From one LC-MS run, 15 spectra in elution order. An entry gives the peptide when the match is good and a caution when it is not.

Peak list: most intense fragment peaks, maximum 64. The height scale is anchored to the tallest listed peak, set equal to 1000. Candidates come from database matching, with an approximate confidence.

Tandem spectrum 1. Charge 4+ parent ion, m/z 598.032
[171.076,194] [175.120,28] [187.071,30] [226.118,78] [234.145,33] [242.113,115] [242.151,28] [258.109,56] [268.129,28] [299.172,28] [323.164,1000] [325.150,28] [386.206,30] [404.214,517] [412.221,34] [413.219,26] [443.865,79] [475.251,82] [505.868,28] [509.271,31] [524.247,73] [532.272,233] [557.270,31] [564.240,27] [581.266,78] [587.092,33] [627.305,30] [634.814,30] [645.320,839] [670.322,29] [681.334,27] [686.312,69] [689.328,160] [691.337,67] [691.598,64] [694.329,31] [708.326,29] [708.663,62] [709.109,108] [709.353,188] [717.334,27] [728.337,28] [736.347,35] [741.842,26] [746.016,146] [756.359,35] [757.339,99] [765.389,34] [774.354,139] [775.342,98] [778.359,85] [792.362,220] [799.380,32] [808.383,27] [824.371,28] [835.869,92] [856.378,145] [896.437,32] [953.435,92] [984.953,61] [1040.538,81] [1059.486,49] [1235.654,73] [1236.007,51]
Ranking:
- GPSGPQGPGGPP[Oxidation]GP[Oxidation]KGNSGEP[Oxidation]GAP[Oxidation]GSK (moderate)
What each peak is:
ion	m/z
y7++	323.164
y7	645.320
y4	404.214
y6	532.272
b10	792.362
int P[Oxidation]G	171.076
y8	774.354
b3	242.113
y8-NH3	757.339
b10-NH3	775.342
y5	475.251
b7	581.266
int PQ	226.118
b6	524.247
int P[Oxidation]GS	258.109
b13	1059.486
y8-H2O	756.359
b17++	736.347
int P[Oxidation]GP[Oxidation]K	412.221
y2	234.145
y17++	799.380
int P[Oxidation]KGNSG	557.270
int PP[Oxidation]GP[Oxidation]K	509.271
y15++	694.329
int GE	187.071
y4-H2O	386.206
y7-H2O	627.305
b16-H2O++	670.322
int GP[Oxidation]K	299.172
int GGPP[Oxidation]	325.150
int GPP[Oxidation]	268.129
int P[Oxidation]K	242.151
b9-H2O	717.334
b19++	808.383
b7-NH3	564.240
y16-H2O++	741.842

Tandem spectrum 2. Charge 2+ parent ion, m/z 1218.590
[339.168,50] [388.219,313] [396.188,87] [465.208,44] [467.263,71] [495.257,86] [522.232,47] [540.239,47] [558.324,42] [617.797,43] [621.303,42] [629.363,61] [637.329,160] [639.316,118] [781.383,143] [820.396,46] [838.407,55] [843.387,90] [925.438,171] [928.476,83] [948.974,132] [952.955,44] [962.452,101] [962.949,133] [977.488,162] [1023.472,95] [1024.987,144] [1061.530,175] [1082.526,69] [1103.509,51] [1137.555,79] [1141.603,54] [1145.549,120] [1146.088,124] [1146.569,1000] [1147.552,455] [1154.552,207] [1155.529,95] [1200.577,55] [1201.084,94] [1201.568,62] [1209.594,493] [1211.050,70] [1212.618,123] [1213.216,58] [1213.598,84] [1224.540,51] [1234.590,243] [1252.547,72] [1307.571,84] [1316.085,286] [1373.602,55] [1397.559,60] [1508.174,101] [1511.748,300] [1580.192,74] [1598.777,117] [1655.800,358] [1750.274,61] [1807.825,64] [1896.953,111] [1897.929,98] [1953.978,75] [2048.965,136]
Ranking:
- GSP[Oxidation]GPAGP[Oxidation]KGSP[Oxidation]GEAGRP[Oxidation]GEAGLP[Oxidation]GAK (moderate)
What each peak is:
ion	m/z
y25++	1146.569
p-H2O++	1209.594
y18	1655.800
y4	388.219
y16	1511.748
y23++	1061.530
b11	925.438
y21++	977.488
b23++	1024.987
b9	781.383
b23	2048.965
y20++	948.974
b26++	1145.549
y17	1598.777
y20	1896.953
int P[Oxidation]GPAG	396.188
y10	928.476
y25-H2O++	1137.555
y21	1953.978
int PAGP[Oxidation]K	467.263
b20	1807.825
y7	629.363
b10	838.407
y12	1141.603
b14	1224.540
int P[Oxidation]GPA	339.168
b7	540.239
b7-H2O	522.232
b10-H2O	820.396
b6-H2O	465.208
y6	558.324

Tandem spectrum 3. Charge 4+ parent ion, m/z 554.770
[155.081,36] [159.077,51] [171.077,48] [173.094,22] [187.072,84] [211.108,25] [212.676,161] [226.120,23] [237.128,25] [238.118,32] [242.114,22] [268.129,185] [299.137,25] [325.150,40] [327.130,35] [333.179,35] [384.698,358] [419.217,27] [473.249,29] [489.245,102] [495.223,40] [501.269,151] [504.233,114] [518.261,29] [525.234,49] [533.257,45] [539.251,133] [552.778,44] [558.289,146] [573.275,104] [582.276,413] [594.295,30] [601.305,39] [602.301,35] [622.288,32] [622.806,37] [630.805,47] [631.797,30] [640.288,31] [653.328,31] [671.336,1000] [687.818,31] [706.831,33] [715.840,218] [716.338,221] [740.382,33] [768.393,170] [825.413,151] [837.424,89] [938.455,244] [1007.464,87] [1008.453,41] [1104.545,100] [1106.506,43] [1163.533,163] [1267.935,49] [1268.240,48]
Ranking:
- GETGPAGRP[Oxidation]GEVGPP[Oxidation]GPP[Oxidation]GPAGEK (very weak)
What each peak is:
ion	m/z
y7	671.336
b13-H2O++	582.276
y8++	384.698
y10	938.455
b16-NH3++	716.338
b16-H2O++	715.840
int GPP[Oxidation]	268.129
y8	768.393
b13-H2O	1163.533
y9	825.413
y5	501.269
y6	558.289
b11-H2O++	504.233
b11-H2O	1007.464
b2	187.072
a2	159.077
int P[Oxidation]GPAGE	525.234
int P[Oxidation]G	171.077
b14-H2O++	630.805
b11-NH3	1008.453
b6-H2O	495.223
int GPP[Oxidation]G	325.150
int GP	155.081
b4-H2O	327.130
y3	333.179
y7-H2O	653.328
b15-NH3++	687.818
y11++	518.261
int PP[Oxidation]	211.108
int GPA	226.120

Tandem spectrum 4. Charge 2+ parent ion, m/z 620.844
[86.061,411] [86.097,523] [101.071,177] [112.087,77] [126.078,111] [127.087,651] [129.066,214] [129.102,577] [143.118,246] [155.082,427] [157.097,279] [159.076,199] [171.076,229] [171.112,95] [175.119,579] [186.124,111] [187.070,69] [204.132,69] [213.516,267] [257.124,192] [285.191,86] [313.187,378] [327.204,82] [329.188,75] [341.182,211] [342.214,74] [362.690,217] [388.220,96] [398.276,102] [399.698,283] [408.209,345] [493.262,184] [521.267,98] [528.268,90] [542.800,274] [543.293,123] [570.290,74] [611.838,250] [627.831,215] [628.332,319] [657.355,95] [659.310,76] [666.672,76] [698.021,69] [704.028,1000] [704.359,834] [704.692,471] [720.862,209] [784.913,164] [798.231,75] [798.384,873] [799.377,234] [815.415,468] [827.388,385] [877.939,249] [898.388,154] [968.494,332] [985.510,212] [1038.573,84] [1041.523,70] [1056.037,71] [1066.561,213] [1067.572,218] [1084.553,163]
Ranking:
- GVVGLP[Oxidation]GQRGER (very weak)
What each peak is:
ion	m/z
y7-NH3	798.384
y1	175.119
a2	129.102
L/I immonium	86.097
y7	815.415
b4	313.187
y7++	408.209
y9-NH3	968.494
y7-NH3++	399.698
b2	157.097
y10++	542.800
p-H2O++	611.838
y10-NH3	1067.572
b11	1066.561
y9	985.510
int GLP[Oxidation]G	341.182
y9++	493.262
Q immonium	101.071
a4	285.191
a11	1038.573
R-NH3 immonium	112.087

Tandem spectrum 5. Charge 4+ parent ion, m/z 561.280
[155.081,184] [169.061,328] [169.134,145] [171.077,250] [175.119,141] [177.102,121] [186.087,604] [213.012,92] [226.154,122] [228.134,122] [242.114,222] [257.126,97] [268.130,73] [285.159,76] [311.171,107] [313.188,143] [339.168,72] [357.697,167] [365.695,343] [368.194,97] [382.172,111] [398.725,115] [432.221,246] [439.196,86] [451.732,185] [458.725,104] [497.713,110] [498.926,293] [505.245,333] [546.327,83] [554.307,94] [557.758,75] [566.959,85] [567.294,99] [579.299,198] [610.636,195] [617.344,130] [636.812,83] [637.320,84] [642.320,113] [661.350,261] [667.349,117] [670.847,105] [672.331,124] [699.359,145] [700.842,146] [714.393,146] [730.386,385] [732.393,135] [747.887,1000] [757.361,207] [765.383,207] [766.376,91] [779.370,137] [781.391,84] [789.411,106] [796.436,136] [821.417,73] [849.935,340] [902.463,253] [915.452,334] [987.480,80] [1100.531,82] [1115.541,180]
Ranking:
- GQAGVMGFPGPKGAAGEP[Oxidation]GKAGER (moderate)
What each peak is:
ion	m/z
y16++	747.887
b2	186.087
y7	730.386
y7++	365.695
y18++	849.935
y19++	915.452
b2-NH3	169.061
y16+++	498.926
int P[Oxidation]G	171.077
y4	432.221
y19+++	610.636
int PG	155.081
y12	1115.541
y15++	699.359
y1	175.119
y6	617.344
int AGV	228.134
int PK	226.154
y14++	670.847
y9++	458.725
y18+++ iso1	567.294
b3	257.126
y18+++	566.959
y10	987.480
y17++	821.417

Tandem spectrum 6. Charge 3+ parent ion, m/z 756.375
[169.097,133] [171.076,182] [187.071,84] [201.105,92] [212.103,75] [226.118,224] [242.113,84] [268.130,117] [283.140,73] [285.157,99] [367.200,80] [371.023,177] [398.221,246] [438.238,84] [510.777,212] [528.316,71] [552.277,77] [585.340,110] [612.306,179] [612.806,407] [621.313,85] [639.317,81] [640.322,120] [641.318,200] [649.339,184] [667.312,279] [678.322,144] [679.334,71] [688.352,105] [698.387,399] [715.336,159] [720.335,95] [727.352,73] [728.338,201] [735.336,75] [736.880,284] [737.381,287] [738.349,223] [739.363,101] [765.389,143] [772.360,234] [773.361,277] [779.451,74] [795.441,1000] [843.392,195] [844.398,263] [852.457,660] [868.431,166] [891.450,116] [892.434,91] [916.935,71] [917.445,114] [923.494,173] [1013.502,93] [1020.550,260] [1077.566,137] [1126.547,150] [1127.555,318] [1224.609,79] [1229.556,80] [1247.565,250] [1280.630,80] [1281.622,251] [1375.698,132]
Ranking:
- GEGGPP[Oxidation]GVAGPPGGSGPAGPP[Oxidation]GPQGVK (moderate)
What each peak is:
ion	m/z
y8	795.441
y9	852.457
y7	698.387
y17++ iso1	737.381
y17++	736.880
b8	667.312
y11	1020.550
b16	1247.565
y8++	398.221
int PQ	226.118
b9	738.349
y11++	510.777
int P[Oxidation]G	171.076
y10	923.494
y18++	765.389
y12	1077.566
int PA	169.097
y16	1375.698
int GPP[Oxidation]	268.130
y6	585.340
y16++	688.352
int QGV	285.157
b9-H2O	720.335
int SGP	242.113
b2	187.071
int PP[Oxidation]GVA	438.238
int PP[Oxidation]GV	367.200
b16-H2O	1229.556
int P[Oxidation]GPQGV	552.277
int GGP	212.103
int GPQ	283.140
y5	528.316

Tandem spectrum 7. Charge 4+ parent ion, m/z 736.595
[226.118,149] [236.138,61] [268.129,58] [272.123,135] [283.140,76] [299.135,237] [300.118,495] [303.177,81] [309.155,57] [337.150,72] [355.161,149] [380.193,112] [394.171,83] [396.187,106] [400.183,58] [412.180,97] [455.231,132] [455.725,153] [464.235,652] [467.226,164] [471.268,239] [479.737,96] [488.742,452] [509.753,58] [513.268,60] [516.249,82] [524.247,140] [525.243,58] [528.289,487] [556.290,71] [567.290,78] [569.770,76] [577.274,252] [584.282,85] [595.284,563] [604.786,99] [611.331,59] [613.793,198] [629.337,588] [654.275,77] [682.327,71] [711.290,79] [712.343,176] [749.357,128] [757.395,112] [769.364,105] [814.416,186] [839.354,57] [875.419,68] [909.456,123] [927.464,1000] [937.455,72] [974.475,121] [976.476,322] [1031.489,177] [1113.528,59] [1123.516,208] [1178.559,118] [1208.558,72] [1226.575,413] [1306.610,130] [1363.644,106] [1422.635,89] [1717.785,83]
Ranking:
- GPP[Oxidation]GAAGAPGPQGFQGPAGEP[Oxidation]GEP[Oxidation]GQTGPAGAR (moderate)
What each peak is:
ion	m/z
y10	927.464
y10++	464.235
y7	629.337
b8	595.284
int GEP[Oxidation]	300.118
y6	528.289
y13	1226.575
b8-H2O	577.274
y5	471.268
int P[Oxidation]GQ	299.135
y13++	613.793
y9	814.416
b13	1031.489
b6	467.226
y10-NH3++	455.725
int PQ	226.118
int PAGE	355.161
b7	524.247
y10-H2O++	455.231
b15	1306.610
b10	749.357
y10-H2O	909.456
b12	974.475
b14	1178.559
y8	757.395
int PGPQ	380.193
b16	1363.644
b5	396.187
y13-H2O++	604.786
int PGPQGF	584.282
b20	1717.785
y3	303.177
a8	567.290
int GPQ	283.140
y13-H2O	1208.558
y5++	236.138
y7-H2O	611.331
y12	1113.528
b3	268.129
int P[Oxidation]GQT	400.183

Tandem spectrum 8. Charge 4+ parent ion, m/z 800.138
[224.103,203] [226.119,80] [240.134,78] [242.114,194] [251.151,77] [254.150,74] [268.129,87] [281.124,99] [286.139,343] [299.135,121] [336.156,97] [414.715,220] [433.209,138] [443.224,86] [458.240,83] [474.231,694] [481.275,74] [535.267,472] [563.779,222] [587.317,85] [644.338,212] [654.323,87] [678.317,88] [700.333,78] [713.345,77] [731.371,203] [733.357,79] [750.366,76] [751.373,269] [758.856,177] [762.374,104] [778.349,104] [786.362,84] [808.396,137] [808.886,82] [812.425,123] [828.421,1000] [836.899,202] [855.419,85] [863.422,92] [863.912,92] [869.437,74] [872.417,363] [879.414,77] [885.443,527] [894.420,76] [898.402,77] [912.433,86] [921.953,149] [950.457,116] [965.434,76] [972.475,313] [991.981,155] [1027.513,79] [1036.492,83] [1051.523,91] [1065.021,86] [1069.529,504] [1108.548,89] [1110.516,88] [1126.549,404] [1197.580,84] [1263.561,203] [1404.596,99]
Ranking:
- GPSGPP[Oxidation]GPDGNKGEPGVVGAVGTAGPSGPSGLP[Oxidation]GER (very weak)
What each peak is:
ion	m/z
y8	828.421
y4	474.231
y9	885.443
y11	1069.529
y11++	535.267
y12	1126.549
b20++	872.417
y10	972.475
y12++	563.779
y8++	414.715
y6	644.338
b3-H2O	224.103
b14	1263.561
y7	731.371
b19++	836.899
b3	242.114
b17++	758.856
b23-H2O++	991.981
b21++	921.953
b18++	808.396
b4	299.135
b22++	950.457
b4-H2O	281.124
b20-NH3++	863.912
b20-H2O++	863.422
y11-H2O	1051.523
y12-H2O	1108.548
int GPP[Oxidation]	268.129
b25++	1065.021
y9++	443.224
y5	587.317
y13	1197.580
int AGP	226.119
int PGVVGA	481.275
int PGV	254.150

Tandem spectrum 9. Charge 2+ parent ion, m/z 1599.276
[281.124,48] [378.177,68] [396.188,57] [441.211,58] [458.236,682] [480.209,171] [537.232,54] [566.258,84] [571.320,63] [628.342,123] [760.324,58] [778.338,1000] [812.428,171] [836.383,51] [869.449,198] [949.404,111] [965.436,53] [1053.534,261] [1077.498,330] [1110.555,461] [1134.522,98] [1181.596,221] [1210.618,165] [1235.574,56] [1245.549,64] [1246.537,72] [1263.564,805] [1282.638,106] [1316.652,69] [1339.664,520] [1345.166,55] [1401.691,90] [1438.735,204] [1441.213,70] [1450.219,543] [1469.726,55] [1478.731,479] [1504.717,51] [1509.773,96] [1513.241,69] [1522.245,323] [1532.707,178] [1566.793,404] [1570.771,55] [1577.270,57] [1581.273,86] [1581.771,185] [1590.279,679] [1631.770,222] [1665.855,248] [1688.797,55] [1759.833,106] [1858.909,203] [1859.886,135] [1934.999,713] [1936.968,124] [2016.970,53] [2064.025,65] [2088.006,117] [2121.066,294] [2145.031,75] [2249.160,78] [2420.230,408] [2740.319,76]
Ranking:
- GPSGPP[Oxidation]GPDGNKGEP[Oxidation]GVVGAVGTAGPSGPSGLPGER (moderate)
What each peak is:
ion	m/z
b9	778.338
b14	1263.564
y22	1934.999
y4	458.236
p-H2O++	1590.279
y32++	1450.219
y15	1339.664
y33++	1478.731
y12	1110.555
y27	2420.230
y18	1566.793
b12	1077.498
y34++	1522.245
y24	2121.066
y11	1053.534
y19	1665.855
b18	1631.770
y13	1181.596
y16	1438.735
b21	1858.909
y9	869.449
b17	1532.707
int PP[Oxidation]GPD	480.209
y8	812.428
y27++	1210.618
y6	628.342
b24	2088.006
b11	949.404
y14	1282.638
b20	1759.833
b13	1134.522
y17	1509.773
y31++	1401.691
b7	566.258
y25	2249.160
b32	2740.319
b25	2145.031
b14-NH3	1246.537
y32-H2O++	1441.213
y29++	1316.652
y34-H2O++	1513.241
b5-H2O	378.177
y23	2064.025
b14-H2O	1245.549
y5	571.320
y4-NH3	441.211
b9-H2O	760.324
b5	396.188
a14	1235.574
y33-H2O++	1469.726
y30++	1345.166
y35++	1570.771
b19	1688.797
int PP[Oxidation]GPDG	537.232
b23	2016.970
a17	1504.717
b19-NH3++	836.383
b4-H2O	281.124

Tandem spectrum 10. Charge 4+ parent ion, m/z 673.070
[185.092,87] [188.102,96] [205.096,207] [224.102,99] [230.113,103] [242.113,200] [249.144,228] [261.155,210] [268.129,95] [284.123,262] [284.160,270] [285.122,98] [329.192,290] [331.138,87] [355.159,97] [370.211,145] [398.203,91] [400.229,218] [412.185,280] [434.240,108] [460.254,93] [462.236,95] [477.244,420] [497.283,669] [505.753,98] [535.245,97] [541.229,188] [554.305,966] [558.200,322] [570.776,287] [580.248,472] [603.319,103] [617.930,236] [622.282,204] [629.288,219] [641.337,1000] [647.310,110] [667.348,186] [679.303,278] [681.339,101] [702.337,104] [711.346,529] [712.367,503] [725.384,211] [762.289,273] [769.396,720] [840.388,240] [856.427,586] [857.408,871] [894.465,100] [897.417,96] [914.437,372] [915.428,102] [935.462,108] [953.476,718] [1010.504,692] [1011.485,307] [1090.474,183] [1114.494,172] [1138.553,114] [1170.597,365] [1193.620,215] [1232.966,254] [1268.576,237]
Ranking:
- GFSGLQGPP[Oxidation]GPP[Oxidation]GSPGEQGPSGASGPAGPR (moderate)
What each peak is:
ion	m/z
y7	641.337
y6	554.305
b9	857.408
y9	769.396
y11	953.476
y12	1010.504
y5	497.283
y10	856.427
y16++	711.346
y8	712.367
y11++	477.244
b10	914.437
b11	1011.485
y3	329.192
int PGEQ	412.185
int PGE	284.123
b9-NH3	840.388
b14	1268.576
y5++	249.144
y4	400.229
b2	205.096
int GSP	242.113
y13	1138.553
b7	647.310
y11-H2O	935.462
a5	434.240
y16-H2O++	702.337
int GSP-H2O	224.102
y12++	505.753
int PP[Oxidation]GS	355.159
b10-NH3	897.417
b5	462.236
int GPP[Oxidation]	268.129
int SP	185.092
b4-H2O	331.138

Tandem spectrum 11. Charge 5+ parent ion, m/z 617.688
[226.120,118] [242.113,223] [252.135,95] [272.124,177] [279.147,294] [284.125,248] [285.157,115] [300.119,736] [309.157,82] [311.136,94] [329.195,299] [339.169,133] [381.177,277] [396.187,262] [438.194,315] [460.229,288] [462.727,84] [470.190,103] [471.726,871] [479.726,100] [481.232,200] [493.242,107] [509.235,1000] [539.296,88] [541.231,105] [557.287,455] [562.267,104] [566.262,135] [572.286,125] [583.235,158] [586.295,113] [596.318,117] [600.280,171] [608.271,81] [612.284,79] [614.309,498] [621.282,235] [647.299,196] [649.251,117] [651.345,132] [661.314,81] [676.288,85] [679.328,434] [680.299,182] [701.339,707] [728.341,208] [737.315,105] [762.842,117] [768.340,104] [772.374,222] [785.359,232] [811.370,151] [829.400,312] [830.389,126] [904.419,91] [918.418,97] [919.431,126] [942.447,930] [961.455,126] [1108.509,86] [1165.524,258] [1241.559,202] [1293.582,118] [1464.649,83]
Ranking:
- GLP[Oxidation]GPP[Oxidation]GAP[Oxidation]GPQGFQGPPGEP[Oxidation]GEP[Oxidation]GASGPMGPR (very weak)
What each peak is:
ion	m/z
int P[Oxidation]GPP[Oxidation]GA	509.235
y10	942.447
y10++	471.726
int GEP[Oxidation]	300.119
y7	701.339
y6	614.309
y5	557.287
y9	829.400
y3	329.195
y5++	279.147
y4	460.229
int P[Oxidation]GPP[Oxidation]	381.177
int P[Oxidation]GPQ	396.187
int PGE	284.125
y13++	621.282
int P[Oxidation]GA	242.113
y8	772.374
y13	1241.559
int P[Oxidation]GPQGF	600.280
int PGEP[Oxidation]GE	583.235
y17++	811.370
int PP[Oxidation]GA	339.169
int PQ	226.120
y16++	762.842
int P[Oxidation]GEP[Oxidation]G	470.190
int GPP	252.135
int GPPG	309.157
y13-H2O++	612.284

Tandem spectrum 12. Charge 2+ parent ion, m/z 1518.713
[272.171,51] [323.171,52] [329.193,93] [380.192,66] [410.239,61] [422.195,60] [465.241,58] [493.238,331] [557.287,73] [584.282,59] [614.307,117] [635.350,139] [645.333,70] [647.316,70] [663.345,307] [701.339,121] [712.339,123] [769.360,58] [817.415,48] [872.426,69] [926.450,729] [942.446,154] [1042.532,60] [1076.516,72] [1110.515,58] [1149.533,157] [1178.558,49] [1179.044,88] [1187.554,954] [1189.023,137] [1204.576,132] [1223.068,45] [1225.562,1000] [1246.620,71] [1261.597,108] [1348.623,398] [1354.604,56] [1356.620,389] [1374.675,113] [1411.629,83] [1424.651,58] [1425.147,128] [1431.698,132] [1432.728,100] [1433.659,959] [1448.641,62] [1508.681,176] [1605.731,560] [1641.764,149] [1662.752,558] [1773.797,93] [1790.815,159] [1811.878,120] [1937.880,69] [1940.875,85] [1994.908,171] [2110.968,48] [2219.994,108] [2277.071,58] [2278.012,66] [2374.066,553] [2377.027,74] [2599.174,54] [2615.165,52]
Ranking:
- GLP[Oxidation]GPPGAPGPQGFQGPPGEP[Oxidation]GEPGASGPMGPR (weak)
- GLPGPP[Oxidation]GAPGPQGFQGPPGEP[Oxidation]GEPGASGPMGPR (very weak)
The doubt is over which residue is modified.
What each peak is under the best match:
ion	m/z
y13	1225.562
y31++	1433.659
y25++	1187.554
y10	926.450
y17	1605.731
y18	1662.752
y25	2374.066
y29++	1348.623
int P[Oxidation]GPPGA	493.238
b8	663.345
y16	1508.681
y21	1994.908
y19	1790.815
a8	635.350
b16	1431.698
y31-NH3++	1425.147
y7	701.339
b20	1811.878
y6	614.307
b15	1374.675
y23	2219.994
y19-NH3	1773.797
y3	329.193
y25-NH3++	1179.044
y15	1411.629
y5	557.287
b14	1246.620
b8-H2O	645.333
y20	1937.880
int PGPQ	380.192
b12	1042.532
int PGPQGF	584.282
y31-H2O++	1424.651
y23++	1110.515
y14	1354.604
y28	2599.174
b4-H2O	323.171
y2	272.171
b23	2110.968
b10	817.415
y26++	1223.068

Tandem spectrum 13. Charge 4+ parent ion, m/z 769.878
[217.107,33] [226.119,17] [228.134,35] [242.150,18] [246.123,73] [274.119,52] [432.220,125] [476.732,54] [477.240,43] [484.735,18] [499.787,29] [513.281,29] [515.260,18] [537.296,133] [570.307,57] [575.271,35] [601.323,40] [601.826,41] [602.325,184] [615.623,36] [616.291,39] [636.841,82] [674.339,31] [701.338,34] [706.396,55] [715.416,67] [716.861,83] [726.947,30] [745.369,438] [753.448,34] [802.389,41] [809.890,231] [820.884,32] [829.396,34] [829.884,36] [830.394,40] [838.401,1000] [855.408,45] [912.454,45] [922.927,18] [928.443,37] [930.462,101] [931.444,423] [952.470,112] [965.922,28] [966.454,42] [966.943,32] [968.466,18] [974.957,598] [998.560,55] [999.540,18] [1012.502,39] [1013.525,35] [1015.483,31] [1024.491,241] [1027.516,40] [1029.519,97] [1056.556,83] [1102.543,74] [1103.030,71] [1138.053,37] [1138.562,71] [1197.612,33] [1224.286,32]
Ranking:
- VN[Deamidated]GTWLQAGVVSWGEGC[Carbamidomethyl]AQPNRPGIYTR at M+2 (strong)
Modified residues: deamidation on N2 and carbamidomethylation on C17
What each peak is:
ion	m/z
y15++	838.401
y17++	974.957
y13++	745.369
y16++	931.444
y18++	1024.491
y14++	809.890
y10++ iso2	602.325
y9++	537.296
y9-NH3	1056.556
y12++	716.861
y11++	636.841
y20++	1102.543
int SW-CO	246.123
y21++ iso1	1138.562
y6	706.396
int SW	274.119
y17-NH3++	966.454
y10++ iso1	601.826
y10++	601.323
b10	1027.516
y21++	1138.053
b9	928.443
y15-NH3++	829.884
int AGV	228.134
y15-H2O++	829.396
y18-H2O++	1015.483
int LQ	242.150
y16-NH3++	922.927
int QP	226.119

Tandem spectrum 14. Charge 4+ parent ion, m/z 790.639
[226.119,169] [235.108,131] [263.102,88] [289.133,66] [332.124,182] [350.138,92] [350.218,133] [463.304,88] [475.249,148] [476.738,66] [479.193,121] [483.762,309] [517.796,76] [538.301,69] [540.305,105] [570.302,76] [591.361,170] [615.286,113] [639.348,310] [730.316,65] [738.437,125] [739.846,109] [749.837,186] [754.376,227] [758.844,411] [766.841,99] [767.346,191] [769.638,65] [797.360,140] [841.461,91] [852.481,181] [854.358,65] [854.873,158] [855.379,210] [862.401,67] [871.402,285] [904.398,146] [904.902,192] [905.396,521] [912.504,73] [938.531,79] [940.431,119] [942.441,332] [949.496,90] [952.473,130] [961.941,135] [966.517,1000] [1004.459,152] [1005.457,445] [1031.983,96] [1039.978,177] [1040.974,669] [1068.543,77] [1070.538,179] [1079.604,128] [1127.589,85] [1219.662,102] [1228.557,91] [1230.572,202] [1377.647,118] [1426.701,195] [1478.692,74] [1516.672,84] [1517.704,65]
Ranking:
- VIHLQFNNIASITDDTFC[Carbamidomethyl]KAN[Deamidated]DTSYIR at M+2 (strong)
Modified residues: carbamidomethylation on C18 and deamidation on N21; From protein: Mimecan (OGN, P20774)
What each peak is:
ion	m/z
b8	966.517
y15++ iso2	905.396
y5	639.348
b8++	483.762
y6	754.376
y15++ iso1	904.902
b7	852.481
y18++	1039.978
b5	591.361
y17++	1004.459
b8-NH3++	475.249
y15++	904.398
b3	350.218
b9	1079.604
b6	738.437
y8	940.431
b9++	540.305
b11-H2O	1219.662
y10	1228.557
b8-NH3	949.496
b4	463.304
y9	1068.543
y4	538.301

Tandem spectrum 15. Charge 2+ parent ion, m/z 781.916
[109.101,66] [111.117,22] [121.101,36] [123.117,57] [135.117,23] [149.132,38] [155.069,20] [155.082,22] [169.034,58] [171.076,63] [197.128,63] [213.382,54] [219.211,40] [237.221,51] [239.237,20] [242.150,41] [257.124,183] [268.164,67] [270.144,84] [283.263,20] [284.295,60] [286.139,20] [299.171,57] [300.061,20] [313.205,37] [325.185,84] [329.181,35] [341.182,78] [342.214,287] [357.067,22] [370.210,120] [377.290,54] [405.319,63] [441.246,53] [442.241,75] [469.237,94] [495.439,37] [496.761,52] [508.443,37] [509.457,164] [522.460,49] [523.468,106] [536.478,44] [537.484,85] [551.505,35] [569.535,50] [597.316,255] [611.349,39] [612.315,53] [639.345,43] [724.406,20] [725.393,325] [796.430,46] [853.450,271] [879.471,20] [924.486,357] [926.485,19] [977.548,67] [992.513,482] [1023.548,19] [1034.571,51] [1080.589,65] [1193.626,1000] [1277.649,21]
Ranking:
- GAAGLP[Oxidation]GVAGAP[Oxidation]GLP[Oxidation]GPR (moderate)
What each peak is:
ion	m/z
y13	1193.626
y10	924.486
y7	725.393
a5	342.214
y9	853.450
y13++	597.316
b4	257.124
b5	370.210
int P[Oxidation]GVAGA	469.237
int P[Oxidation]GV	270.144
int GLP[Oxidation]G	341.182
y4	442.241
int P[Oxidation]G	171.076
int VAGA	299.171
y8	796.430
b8	639.345
int AGL	242.150
a8	611.349
int GP	155.082
y11	1023.548

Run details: The sample was sourced from Homo sapiens. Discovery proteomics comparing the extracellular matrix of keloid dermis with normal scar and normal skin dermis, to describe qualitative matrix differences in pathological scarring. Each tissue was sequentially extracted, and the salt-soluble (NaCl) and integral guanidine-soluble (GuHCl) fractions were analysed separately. Experimental condition: material: dermis (de-epithelialized skin); extract: 4 M guanidine hydrochloride (integral ECM fraction). Enzymatic digestion was performed using trypsin. The instrument in this experiment was Q Exactive.